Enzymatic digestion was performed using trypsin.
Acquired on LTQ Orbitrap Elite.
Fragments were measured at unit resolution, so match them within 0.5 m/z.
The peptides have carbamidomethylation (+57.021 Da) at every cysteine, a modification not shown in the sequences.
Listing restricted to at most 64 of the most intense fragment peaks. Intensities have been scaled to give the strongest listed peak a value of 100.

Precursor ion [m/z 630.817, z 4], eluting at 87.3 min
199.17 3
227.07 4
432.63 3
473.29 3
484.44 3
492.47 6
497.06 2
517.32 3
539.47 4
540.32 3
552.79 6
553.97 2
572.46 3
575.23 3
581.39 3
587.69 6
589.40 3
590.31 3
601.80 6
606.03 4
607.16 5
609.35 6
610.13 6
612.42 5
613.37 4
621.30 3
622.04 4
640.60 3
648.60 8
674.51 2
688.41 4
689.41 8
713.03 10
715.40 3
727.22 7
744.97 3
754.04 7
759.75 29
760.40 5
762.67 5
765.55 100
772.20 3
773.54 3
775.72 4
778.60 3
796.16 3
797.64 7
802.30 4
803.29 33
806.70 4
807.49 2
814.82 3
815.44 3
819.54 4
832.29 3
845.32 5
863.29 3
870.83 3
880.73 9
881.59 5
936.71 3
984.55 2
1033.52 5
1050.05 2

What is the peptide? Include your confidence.
1) IINNGHSFNVEFDDSQDKTVLK, 99%

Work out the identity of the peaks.
648.60 -> y11^2, 713.03 -> y12^2, 819.54 -> y14^2, 689.41 -> y18^3, 765.55 -> y20^3, 803.29 -> y21^3, 227.07 -> b2, 199.17 -> a2, 759.75 -> y20-H2O^3 or y20-NH3^3

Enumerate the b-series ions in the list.
b2.

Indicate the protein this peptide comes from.
Carbonic anhydrase (CA2, A0A8C0MM32), residues 97 to 118.

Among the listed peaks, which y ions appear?
y11, y12, y14, y18, y20 and y21.